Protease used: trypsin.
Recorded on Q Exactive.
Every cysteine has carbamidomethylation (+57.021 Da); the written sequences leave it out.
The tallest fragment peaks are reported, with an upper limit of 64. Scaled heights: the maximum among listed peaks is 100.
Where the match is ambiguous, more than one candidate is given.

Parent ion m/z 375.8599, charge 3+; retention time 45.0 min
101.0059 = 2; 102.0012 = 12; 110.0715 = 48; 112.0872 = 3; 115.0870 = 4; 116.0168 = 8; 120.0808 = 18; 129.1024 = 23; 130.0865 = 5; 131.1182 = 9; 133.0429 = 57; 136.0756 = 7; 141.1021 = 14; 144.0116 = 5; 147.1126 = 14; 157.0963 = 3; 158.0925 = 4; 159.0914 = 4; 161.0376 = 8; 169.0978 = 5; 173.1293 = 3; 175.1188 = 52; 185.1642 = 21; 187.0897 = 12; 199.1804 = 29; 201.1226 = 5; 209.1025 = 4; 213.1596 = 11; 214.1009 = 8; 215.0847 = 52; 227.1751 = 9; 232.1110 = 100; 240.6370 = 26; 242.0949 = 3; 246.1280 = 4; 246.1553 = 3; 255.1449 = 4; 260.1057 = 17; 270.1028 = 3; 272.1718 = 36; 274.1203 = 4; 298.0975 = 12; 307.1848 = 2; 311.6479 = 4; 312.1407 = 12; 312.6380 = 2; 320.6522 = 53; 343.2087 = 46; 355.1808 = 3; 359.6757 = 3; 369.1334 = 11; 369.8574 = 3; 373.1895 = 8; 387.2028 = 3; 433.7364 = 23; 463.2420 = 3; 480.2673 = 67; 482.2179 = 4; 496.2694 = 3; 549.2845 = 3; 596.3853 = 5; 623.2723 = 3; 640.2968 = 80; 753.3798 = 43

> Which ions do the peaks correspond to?
110.0715: H immonium
112.0872: R-NH3 immonium
133.0429: a1+
141.1021: internal AP-CO
158.0925: y1-NH3+
169.0978: internal AP
175.1188: y1+
185.1642: internal VI-CO
199.1804: internal IL-CO
209.1025: internal HA
213.1596: internal VI
227.1751: internal IL
232.1110: a2+
240.6370: y4++
242.0949: b2-H2O+
246.1280: internal LC-CO
255.1449: y2-NH3+
260.1057: b2+
270.1028: internal CH-CO
272.1718: y2+
274.1203: internal LC
298.0975: internal CH
312.1407: y5-NH3++
320.6522: y5++
343.2087: y3+
355.1808: b3-H2O+
369.1334: internal CHA
369.8574: parent-H2O+++
373.1895: b3+
387.2028: internal ILC
433.7364: y7++
463.2420: y4-NH3+
480.2673: y4+
482.2179: internal LCHA
623.2723: y5-NH3+
640.2968: y5+
753.3798: y6+

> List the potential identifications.
CVILCHAPR (0.99)

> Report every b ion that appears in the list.
b2 and b3.

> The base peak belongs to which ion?
Identity of m/z 232.1110: a2+ - the first 2 residues (CV), charge 1+, minus CO.